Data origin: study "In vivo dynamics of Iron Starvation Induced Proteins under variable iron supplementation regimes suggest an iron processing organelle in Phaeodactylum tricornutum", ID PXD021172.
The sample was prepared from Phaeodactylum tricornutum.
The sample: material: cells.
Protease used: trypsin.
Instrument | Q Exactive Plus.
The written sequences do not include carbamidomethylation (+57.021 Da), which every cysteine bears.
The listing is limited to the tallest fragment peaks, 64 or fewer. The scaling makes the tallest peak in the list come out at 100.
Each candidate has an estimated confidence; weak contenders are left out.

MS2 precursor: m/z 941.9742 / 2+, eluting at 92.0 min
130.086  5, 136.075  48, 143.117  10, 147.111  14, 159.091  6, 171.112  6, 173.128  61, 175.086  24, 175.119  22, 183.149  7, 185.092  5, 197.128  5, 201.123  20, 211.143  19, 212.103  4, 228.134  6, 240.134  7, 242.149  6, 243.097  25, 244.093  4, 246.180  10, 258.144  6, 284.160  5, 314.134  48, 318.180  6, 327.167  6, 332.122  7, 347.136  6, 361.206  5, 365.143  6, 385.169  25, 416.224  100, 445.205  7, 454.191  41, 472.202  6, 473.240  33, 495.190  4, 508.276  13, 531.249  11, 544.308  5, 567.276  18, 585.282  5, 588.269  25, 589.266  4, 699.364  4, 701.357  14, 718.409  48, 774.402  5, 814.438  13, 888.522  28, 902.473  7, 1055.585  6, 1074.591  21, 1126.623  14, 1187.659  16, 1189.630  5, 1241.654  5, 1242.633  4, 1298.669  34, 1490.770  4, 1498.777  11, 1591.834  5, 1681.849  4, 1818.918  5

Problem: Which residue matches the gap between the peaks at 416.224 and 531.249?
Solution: Gap 115.025: aspartate (D), residue mass 115.027.

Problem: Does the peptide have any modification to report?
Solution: Yes, specifically acetylation on the N-terminus.

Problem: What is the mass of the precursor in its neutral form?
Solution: Computed: 1881.934 Da. Method: (m/z − 1.00728) × 2.

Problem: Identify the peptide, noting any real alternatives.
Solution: (+42.01)-AEAASIGDALQILGDPSGR
P(correct): 90%
Alternative assignments: none

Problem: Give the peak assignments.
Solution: 175.119 y1 +R | 416.224 y4 +PSG | 531.249 y5 +D | 588.269 y6 +G | 701.357 y7 +L | 814.438 y8 +I | 1055.585 y10 +LQ | 1126.623 y11 +A | 1241.654 y12 +D | 1298.669 y13 +G | 1498.777 y15 +SI | 243.097 b2 +(+42.01)-AE | 314.134 b3 +A | 385.169 b4 +A | 472.202 b5 +S | 585.282 b6 +I | 454.191 b5-H2O | 567.276 b6-H2O | 143.117 IG-CO internal | 171.112 IG internal | 173.128 SI-CO internal | 185.092 PS internal | 201.123 SI internal | 240.134 SIG-H2O internal | 242.149 LQ internal | 244.093 GDA internal | 258.144 SIG internal

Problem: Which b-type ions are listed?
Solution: b2, b3, b4, b5 and b6.

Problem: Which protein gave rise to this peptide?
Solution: Translation elongation factor EF1B beta/delta subunit guanine nucleotide exchange domain-containing protein (PTTT1_LOCUS39011, A0A8J9SB30), residues 2 to 20.

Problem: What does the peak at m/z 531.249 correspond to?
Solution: Peak at m/z 531.249, assigned y5: the last 5 residues (DPSGR), charge 1+.